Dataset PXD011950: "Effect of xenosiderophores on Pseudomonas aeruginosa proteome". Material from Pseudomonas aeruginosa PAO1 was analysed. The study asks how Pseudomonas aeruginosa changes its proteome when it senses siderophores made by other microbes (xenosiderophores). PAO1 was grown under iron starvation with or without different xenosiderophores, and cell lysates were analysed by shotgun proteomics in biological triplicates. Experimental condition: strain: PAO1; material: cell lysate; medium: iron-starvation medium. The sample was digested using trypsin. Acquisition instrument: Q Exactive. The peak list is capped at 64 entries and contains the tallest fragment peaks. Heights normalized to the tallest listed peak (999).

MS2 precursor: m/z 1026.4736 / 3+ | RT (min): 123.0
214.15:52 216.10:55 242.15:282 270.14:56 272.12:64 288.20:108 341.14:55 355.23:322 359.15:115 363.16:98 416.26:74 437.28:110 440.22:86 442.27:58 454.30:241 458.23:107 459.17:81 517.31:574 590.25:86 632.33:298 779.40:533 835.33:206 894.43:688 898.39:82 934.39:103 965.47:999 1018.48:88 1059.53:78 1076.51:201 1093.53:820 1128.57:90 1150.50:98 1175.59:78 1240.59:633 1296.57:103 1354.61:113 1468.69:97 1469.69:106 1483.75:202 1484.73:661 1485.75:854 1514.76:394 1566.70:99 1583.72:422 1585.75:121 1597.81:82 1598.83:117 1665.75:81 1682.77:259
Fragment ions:
288.20,y2
416.26,y4
517.31,y5
632.33,y6
779.40,y7
894.43,y8
965.47,y9
1093.53,y10
1240.59,y11
1468.69,y13
1583.72,y14
1682.77,y15
835.33,b8
934.39,b9
1296.57,b12
1076.51,y10-NH3
1566.70,y14-NH3
1665.75,y15-NH3
272.12,b3-H2O
359.15,b4-H2O
458.23,b5-H2O
216.10,SQ internal
242.15,GAL internal
363.16,SQF internal
459.17,VDED internal
1469.69,y13 M+1
Best hit: TSTSVDEDVSQFVVDNNFQADFDTGALR - confident
Modifications: none; Chemical formula: C131H197N35O51; Theoretical neutral mass: 3076.3898 Da; Precursor error: +3.0 ppm; Intensity explained: 64%; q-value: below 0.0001; From protein: Metal-pseudopaline receptor CntO (fiuA, Q9I648); Protein positions: 431-458; Organism: Pseudomonas aeruginosa; Measured neutral mass: 3076.399 Da